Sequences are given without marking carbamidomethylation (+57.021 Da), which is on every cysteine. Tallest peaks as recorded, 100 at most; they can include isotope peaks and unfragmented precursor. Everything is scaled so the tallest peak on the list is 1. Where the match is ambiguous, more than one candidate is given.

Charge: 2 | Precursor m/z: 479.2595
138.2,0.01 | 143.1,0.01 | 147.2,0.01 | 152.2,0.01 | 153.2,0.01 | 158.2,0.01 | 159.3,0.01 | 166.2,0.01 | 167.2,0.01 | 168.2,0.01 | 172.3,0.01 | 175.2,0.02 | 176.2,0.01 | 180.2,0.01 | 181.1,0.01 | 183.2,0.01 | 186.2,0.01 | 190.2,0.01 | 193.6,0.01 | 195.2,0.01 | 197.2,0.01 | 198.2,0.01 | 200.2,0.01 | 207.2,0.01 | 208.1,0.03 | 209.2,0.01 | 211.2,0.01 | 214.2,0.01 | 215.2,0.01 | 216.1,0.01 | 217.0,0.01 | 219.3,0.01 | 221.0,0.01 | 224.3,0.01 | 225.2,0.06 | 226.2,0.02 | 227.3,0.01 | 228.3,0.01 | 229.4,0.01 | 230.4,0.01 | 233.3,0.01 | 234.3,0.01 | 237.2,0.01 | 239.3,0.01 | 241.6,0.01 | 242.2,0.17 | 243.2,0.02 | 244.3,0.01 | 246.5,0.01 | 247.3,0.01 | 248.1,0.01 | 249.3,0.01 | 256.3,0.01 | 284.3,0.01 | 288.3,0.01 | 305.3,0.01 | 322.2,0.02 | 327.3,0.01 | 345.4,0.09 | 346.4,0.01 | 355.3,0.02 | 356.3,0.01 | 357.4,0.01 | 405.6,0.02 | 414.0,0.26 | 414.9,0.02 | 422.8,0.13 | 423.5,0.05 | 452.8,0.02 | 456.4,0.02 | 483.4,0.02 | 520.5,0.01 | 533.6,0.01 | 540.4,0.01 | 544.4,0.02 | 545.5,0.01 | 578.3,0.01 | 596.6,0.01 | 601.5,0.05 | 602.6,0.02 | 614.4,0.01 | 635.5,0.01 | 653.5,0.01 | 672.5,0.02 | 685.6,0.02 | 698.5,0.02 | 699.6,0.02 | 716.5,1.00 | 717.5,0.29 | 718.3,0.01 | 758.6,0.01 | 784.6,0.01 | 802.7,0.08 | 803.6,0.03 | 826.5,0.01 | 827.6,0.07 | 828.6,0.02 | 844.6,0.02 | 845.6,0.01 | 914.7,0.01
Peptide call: IQN[+0.9840]GAQGIR - 0.90
Elemental formula: C39H68N14O14; Backbone bonds with an ion: 5 of 8; Protein: Heterogeneous nuclear ribonucleoprotein H (HNRNPH1, P31943); Location: 36-44; Species: Homo sapiens; Precursor neutral mass: 956.504 Da; Residues the ladder does not order: A5-Q6, G7-R9
Fragment assignments: 225.2 is b2-NH3; 242.2 is b2; 345.4 is y3; 414.0 is b4 or y8-H2O++; 422.8 is y8++; 544.4 is y5; 601.5 is y6; 602.6 is y6 M+1; 716.5 is y7; 717.5 is y7 M+1; 827.6 is y8-NH3; 828.6 is y8-NH3 M+1

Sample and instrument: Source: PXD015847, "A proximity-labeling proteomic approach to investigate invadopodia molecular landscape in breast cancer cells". The sample is from Homo sapiens. BioID proximity biotinylation was used to map the in-cell neighbours of the invadopodia protein Tks5 in MDA-MB-231 breast cancer cells seeded on gelatin. Biotinylated proteins captured from cells expressing full-length Tks5-BirA*, PX-domain-deleted Tks5-BirA* (short form, not localized to invadopodia) or BirA* alone were compared by label-free quantification, with biological duplicates each injected three times. Recorded for this sample: strain: MDA-MB-231; material: cells; extract: avidin pulldown of biotinylated proteins. Proteolysis was carried out with trypsin. The measurements were made on LTQ Orbitrap Velos. Fragments were measured at unit resolution, so match them within 0.5 m/z.